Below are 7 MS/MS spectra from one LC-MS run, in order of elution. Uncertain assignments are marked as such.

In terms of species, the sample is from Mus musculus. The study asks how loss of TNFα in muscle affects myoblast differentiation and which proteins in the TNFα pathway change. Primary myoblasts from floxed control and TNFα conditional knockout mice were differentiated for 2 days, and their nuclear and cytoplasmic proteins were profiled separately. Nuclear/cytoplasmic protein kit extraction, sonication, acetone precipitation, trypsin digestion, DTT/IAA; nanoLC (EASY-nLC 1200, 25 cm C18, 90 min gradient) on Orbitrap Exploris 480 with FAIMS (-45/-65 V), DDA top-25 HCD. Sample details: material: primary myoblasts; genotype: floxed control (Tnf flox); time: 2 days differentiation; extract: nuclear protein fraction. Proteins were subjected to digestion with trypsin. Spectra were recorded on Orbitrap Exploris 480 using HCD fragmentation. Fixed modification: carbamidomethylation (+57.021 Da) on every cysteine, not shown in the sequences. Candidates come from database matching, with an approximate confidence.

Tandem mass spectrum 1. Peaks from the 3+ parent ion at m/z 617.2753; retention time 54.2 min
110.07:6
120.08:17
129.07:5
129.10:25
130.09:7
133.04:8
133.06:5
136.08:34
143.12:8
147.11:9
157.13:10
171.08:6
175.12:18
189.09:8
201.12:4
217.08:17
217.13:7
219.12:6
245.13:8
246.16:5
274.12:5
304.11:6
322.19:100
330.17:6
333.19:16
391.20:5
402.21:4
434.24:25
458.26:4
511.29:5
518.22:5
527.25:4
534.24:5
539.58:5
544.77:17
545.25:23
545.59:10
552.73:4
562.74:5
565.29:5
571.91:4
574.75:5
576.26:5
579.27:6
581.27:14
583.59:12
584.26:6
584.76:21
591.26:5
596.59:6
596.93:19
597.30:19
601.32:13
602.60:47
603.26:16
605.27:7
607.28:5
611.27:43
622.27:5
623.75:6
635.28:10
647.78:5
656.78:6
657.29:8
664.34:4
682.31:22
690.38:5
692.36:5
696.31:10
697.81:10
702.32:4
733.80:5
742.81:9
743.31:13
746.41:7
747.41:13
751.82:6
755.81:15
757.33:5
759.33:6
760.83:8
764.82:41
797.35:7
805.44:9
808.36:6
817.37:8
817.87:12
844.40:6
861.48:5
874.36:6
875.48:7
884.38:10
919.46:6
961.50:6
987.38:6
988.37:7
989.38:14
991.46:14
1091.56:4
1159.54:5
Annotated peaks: none
Interpretation: unidentified

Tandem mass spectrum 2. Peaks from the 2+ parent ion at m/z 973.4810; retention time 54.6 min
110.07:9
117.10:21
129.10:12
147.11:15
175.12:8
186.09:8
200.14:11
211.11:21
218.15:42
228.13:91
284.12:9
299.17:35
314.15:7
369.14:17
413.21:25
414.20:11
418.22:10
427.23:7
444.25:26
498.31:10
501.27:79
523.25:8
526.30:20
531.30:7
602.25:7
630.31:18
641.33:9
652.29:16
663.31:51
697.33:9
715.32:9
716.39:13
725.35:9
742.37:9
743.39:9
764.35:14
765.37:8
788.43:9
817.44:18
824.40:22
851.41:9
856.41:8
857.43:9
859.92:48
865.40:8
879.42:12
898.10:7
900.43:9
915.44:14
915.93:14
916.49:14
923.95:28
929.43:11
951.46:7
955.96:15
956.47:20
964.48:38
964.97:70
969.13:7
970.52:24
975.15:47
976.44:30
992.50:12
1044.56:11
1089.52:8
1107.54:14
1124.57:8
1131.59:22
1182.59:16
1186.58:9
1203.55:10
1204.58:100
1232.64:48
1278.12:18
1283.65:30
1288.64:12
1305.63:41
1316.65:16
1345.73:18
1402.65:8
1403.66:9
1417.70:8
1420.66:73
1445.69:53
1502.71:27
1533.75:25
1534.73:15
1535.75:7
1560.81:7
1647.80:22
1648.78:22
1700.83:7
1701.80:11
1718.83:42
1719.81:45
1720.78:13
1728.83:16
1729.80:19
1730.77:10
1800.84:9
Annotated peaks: 147.11 (y1 +K), 218.15 (y2 +A), 444.25 (y4 +PE), 501.27 (y5 +G), 630.31 (y6 +E), 743.39 (y7 +I), 970.52 (y9 +IN), 1107.54 (y10 +D(na)), 1204.58 (y11 +P), 1305.63 (y12 +T), 1420.66 (y13 +D), 1533.75 (y14 +L), 1647.80 (y15 +N), 824.40 (y15^2), 1718.83 (y16 +A), 859.92 (y16^2), 923.95 (y17^2 +Q), 228.13 (b2 +VQ), 299.17 (b3 +A), 413.21 (b4 +N), 526.30 (b5 +L), 641.33 (b6 +D), 742.37 (b7 +T), 976.44 (b9 +PD(na)), 1089.52 (b10 +I), 1203.55 (b11 +N), 1316.65 (b12 +I), 1445.69 (b13 +E), 1502.71 (b14 +G), 129.10 (y1-18), 1186.58 (y11-18), 1402.65 (y13-18), 1700.83 (y16-18), 1701.80 (y16-17), 851.41 (y16-17^2), 915.44 (y17-17^2), 211.11 (b2-17), 725.35 (b7-17), 200.14 (a2), 498.31 (a5), 1417.70 (a13), 964.48 (prec-18^2), 964.97 (prec-17^2), 186.09 (int(AN)), 284.12 (int(EGP)), 314.15 (int(QAN)), 427.23 (int(QANL)), 1403.66 (y13-18 13C)
Interpretation: VQANLDTPDINIEGPEAK + a sodium ion in place of a proton (+21.982 Da) (site open)
P(correct): 90%

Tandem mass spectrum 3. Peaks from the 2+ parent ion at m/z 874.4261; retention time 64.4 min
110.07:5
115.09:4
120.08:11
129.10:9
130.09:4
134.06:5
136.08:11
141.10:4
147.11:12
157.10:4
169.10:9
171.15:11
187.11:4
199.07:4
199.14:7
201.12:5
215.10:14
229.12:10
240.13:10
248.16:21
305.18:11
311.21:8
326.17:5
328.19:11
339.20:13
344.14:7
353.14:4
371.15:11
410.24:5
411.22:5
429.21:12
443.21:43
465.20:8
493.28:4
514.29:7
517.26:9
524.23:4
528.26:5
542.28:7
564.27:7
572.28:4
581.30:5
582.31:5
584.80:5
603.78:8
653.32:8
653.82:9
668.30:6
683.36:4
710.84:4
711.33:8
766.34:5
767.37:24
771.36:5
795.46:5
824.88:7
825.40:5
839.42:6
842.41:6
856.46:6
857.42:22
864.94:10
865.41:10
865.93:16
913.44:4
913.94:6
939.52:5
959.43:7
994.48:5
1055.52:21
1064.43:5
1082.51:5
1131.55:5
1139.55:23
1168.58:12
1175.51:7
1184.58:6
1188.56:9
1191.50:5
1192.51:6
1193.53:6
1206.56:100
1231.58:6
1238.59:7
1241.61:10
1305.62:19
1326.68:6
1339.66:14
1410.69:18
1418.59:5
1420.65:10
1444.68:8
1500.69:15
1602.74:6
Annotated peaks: 147.11 (y1 +K), 248.16 (y2 +T), 517.26 (y5 +GPD), 994.48 (y9), 1206.56 (y11 +PD), 603.78 (y11^2), 1305.62 (y12 +V), 653.32 (y12^2), 1420.65 (y13 +D), 710.84 (y13^2), 767.37 (y14^2 +I), 824.88 (y15^2 +D), 215.10 (b2 +VD), 328.19 (b3 +I), 443.21 (b4 +D), 542.28 (b5 +V), 1231.58 (b11), 1500.69 (b14 +GPD), 129.10 (y1-18), 130.09 (y1-17), 1188.56 (y11-18), 187.11 (a2), 514.29 (a5), 865.41 (prec-18^2), 344.14 (int(DID)), 371.15 (int(GPDT)), 653.82 (y12^2 13C)
Interpretation: VDIDVPDVNIEGPDTK + a sodium ion in place of a proton (+21.982 Da) (site open)
P(correct): 90%

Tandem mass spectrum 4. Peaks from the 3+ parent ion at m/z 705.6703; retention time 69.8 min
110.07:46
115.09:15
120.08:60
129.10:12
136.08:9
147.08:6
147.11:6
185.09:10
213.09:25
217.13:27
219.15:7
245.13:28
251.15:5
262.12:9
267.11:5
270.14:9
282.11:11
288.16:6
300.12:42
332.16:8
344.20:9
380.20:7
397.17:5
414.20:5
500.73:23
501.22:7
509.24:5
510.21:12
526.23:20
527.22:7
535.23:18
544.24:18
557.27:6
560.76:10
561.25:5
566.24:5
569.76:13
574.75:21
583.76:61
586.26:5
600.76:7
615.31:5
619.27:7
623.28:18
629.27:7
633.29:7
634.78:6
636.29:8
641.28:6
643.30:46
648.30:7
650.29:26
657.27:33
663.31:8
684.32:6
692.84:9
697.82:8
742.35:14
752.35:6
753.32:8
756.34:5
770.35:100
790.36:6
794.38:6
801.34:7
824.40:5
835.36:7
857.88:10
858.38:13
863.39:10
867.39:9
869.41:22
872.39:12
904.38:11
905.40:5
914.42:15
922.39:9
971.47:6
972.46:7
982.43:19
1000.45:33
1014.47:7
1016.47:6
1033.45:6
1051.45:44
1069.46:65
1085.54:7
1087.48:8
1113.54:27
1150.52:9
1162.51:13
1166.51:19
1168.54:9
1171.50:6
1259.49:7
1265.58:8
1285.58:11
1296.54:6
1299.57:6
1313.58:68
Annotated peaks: 147.11 (y1 +K), 1259.49 (y10), 801.34 (y13^2 +DVK), 857.88 (y14^2 +L), 914.42 (y15^2 +L), 1014.47 (y17^2 +SI), 288.16 (b3 +SSI), 129.10 (y1-18), 270.14 (b3-18), 752.35 (b13-17^2), 147.08 (a2), 858.38 (y14^2 13C)
Interpretation: SSILLDVKPWDDETDMTK with a sodium ion in place of a proton (+21.982 Da) (unlocalised)
P(correct): 40%

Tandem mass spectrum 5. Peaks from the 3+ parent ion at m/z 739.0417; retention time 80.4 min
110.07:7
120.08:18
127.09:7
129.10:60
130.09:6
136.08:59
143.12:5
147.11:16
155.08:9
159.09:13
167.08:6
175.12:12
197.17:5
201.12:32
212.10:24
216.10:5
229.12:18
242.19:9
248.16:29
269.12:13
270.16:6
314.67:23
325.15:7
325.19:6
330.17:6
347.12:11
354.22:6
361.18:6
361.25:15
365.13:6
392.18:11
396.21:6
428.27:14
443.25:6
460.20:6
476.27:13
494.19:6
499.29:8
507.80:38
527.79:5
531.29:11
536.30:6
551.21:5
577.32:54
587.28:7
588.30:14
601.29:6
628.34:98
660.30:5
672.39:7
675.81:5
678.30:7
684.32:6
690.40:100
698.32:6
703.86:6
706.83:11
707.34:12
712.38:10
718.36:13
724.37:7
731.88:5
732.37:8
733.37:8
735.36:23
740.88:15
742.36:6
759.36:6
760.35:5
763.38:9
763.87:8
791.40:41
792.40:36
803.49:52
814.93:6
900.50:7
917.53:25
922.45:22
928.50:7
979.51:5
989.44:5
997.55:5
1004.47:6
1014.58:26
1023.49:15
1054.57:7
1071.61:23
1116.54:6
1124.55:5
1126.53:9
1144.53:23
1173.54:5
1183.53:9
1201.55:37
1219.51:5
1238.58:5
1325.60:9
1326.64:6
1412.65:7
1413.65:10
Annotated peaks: 147.11 (y1 +K), 248.16 (y2 +T), 361.25 (y3 +I), 476.27 (y4 +D), 577.32 (y5 +T), 690.40 (y6 +L), 803.49 (y7 +I), 917.53 (y8 +N), 1014.58 (y9 +P), 507.80 (y9^2), 1071.61 (y10 +G), 536.30 (y10^2), 712.38 (y14^2), 740.88 (y15^2 +G), 242.19 (b2 +KI), 428.27 (b3 +W), 588.30 (b4 +C), 735.36 (b5 +F), 792.40 (b6 +G), 1004.47 (b8 +PD), 1144.53 (b10 +GT(-h2o)), 1201.55 (b11 +G), 601.29 (b11^2), 1412.65 (b13 +PN), 706.83 (b13^2), 763.38 (b14^2 +I), 129.10 (y1-18), 130.09 (y1-17), 672.39 (y6-18), 900.50 (y8-17), 997.55 (y9-17), 499.29 (y9-17^2), 1054.57 (y10-17), 527.79 (y10-17^2), 703.86 (y14-17^2), 731.88 (y15-18^2), 732.37 (y15-17^2), 1126.53 (b10-18), 1183.53 (b11-18), 698.32 (b13-17^2), 733.37 (prec-17^3), 127.09 (int(GP-28)), 155.08 (int(GP)), 201.12 (int(DI-28)), 212.10 (int(PN)), 229.12 (int(DI)), 269.12 (int(GPN)), 325.19 (int(PNI)), 330.17 (int(LTD)), 347.12 (int(WC)), 365.13 (int(CFG)), 443.25 (int(ILTD)), 460.20 (int(IWC)), 494.19 (int(WCF)), 551.21 (int(WCFG)), 120.08 (imm F), 159.09 (imm W), 707.34 (b13^2 13C), 1413.65 (b13 13C)
Interpretation: KIWCFGPDGT(-h2o)GPNILTDITK
P(correct): 80%
Other possibilities: KIWCFGPD(-h2o)GTGPNILTDITK, 5%

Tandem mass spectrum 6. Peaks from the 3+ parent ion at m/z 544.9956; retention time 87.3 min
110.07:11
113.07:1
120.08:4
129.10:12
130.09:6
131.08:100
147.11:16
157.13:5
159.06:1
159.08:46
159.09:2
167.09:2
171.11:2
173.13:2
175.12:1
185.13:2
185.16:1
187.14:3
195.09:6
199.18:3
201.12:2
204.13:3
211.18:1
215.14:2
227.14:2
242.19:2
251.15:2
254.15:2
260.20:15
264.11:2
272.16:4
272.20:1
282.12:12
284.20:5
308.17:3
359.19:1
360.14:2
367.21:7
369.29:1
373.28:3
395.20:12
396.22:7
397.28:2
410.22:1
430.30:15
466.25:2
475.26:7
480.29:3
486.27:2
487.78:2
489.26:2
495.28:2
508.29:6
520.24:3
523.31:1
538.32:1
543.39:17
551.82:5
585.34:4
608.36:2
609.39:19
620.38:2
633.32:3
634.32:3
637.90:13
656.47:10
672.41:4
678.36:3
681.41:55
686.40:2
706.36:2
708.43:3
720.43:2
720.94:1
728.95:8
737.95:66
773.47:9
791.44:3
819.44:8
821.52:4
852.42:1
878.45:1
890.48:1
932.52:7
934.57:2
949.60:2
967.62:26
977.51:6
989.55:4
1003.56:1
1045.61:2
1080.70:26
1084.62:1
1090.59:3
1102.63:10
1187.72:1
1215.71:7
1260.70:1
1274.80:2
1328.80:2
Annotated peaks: 147.11 (y1 +K), 260.20 (y2 +L), 373.28 (y3 +L), 187.14 (y3^2), 430.30 (y4 +G), 543.39 (y5 +L), 272.20 (y5^2), 656.47 (y6 +I), 967.62 (y9 +ET(-h2o)V), 1080.70 (y10 +L), 609.39 (y11^2 +H), 1274.80 (y12 +G), 637.90 (y12^2), 681.41 (y13^2 +S), 737.95 (y14^2 +L), 773.47 (y15^2 +A), 159.08 (b2 +SA), 272.16 (b3 +L), 359.19 (b4 +S), 878.45 (b9), 977.51 (b10 +V), 489.26 (b10^2), 1090.59 (b11 +I), 1260.70 (b13 +LG), 129.10 (y1-18), 130.09 (y1-17), 242.19 (y2-18), 672.41 (y13-18^2), 728.95 (y14-18^2), 254.15 (b3-18), 131.08 (a2), 157.13 (int(AL-28)), 167.09 (int(GH-28)), 171.11 (int(LG)), 173.13 (int(LS-28)), 185.13 (int(AL)), 195.09 (int(GH)), 201.12 (int(LS)), 251.15 (int(HL)), 264.11 (int(SGH-18)), 282.12 (int(SGH)), 284.20 (int(ILG)), 308.17 (int(GHL)), 395.20 (int(LSGH)), 397.28 (int(ILGL)), 110.07 (imm H)
Interpretation: SALSGHLET(-h2o)VILGLLK
P(correct): 65%
Other possibilities: SALSGHLE(-h2o)TVILGLLK, 25%

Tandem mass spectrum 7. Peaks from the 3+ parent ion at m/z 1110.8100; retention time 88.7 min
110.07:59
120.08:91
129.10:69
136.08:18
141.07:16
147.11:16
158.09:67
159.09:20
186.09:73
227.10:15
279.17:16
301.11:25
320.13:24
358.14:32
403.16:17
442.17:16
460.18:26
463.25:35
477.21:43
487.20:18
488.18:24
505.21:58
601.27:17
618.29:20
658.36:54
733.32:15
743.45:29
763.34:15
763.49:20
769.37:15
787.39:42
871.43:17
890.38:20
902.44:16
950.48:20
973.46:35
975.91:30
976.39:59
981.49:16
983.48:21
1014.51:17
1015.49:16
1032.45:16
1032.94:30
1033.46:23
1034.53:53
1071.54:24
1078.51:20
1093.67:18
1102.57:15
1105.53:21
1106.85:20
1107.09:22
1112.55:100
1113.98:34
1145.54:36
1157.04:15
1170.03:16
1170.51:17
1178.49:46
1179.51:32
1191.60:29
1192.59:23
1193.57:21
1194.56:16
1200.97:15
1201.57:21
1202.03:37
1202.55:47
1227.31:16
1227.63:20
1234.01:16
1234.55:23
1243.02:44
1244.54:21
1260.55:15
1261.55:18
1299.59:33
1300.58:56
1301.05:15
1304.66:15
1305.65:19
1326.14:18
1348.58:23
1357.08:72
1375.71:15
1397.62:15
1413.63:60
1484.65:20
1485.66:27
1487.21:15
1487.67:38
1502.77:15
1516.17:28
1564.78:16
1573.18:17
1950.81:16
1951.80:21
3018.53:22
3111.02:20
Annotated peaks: 147.11 (y1 +K), 658.36 (y5), 787.39 (y6 +E), 902.44 (y7 +D), 973.46 (y8 +A), 1145.54 (y10 +GN(deam)), 1260.55 (y11 +D), 1397.62 (y12 +H), 1484.65 (y13 +S), 1950.81 (y17), 975.91 (y17^2), 1032.45 (y18^2 +I), 1113.98 (y19^2 +Y), 1178.49 (y20^2 +E), 1243.02 (y21^2 +E), 1299.59 (y22^2 +L), 1357.08 (y23^2 +D), 1413.63 (y24^2 +I), 1573.18 (y27^2 +DGF), 186.09 (b2 +NA), 301.11 (b3 +D), 358.14 (b4 +G), 505.21 (b5 +F), 618.29 (b6 +I), 733.32 (b7 +D), 129.10 (y1-18), 1234.01 (y21-18^2), 1348.58 (y23-17^2), 487.20 (b5-18), 488.18 (b5-17), 601.27 (b6-17), 158.09 (a2), 320.13 (int(DGF)), 110.07 (imm H), 120.08 (imm F), 136.08 (imm Y), 159.09 (imm W), 1261.55 (y11 13C), 1485.66 (y13 13C), 1951.80 (y17 13C)
Interpretation: NADGFIDLEEYIGDMYSHDGN(deam)ADEPEWVK
P(correct): 95%